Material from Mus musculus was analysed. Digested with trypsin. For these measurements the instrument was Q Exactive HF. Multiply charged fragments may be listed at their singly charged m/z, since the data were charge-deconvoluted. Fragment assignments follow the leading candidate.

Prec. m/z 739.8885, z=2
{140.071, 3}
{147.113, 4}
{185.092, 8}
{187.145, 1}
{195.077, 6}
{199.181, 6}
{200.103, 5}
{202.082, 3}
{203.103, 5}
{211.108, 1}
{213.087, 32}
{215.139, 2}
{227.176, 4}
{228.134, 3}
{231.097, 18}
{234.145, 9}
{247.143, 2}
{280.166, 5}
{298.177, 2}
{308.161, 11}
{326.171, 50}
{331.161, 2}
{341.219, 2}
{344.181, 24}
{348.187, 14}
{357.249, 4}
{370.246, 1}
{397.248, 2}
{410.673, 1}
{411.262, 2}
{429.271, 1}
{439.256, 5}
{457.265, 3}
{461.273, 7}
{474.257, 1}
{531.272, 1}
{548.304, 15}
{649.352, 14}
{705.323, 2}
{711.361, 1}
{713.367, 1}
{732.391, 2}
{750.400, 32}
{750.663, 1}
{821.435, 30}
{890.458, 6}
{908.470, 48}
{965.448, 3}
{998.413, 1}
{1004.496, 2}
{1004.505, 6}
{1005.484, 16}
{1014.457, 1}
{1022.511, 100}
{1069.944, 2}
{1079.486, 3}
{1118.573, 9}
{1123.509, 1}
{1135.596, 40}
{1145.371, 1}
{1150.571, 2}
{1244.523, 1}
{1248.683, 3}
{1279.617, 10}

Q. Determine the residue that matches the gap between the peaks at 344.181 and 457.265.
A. gap=113.084; residue=leucine or isoleucine (L/I); residue mass=113.084

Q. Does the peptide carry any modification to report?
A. Modifications to report: none.

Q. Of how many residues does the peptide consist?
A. Its length is 14 residues.

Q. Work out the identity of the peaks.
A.
147.113	y1
187.145	int. TL-CO
199.181	int. LL-CO
202.082	int. NS
203.103	a2
213.087	b2-H2O
215.139	int. TL
227.176	int. LL
228.134	int. LN
231.097	b2
234.145	y2
326.171	b3-H2O
331.161	y3-NH3
341.219	int. LLN
344.181	b3
348.187	y3
429.271	a4
439.256	b4-H2O
457.265	b4
461.273	y4
531.272	y5-NH3
548.304	y5
649.352	y6
711.361	b7-H2O
732.391	y7-H2O
750.400	y7
821.435	y8
890.458	y9-H2O
908.470	y9
1004.505	y10-H2O
1005.484	y10-NH3
1022.511	y10
1118.573	y11-NH3
1135.596	y11
1248.683	y12

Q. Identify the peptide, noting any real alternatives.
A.
* ETLLNSATTSLNSK | 0.99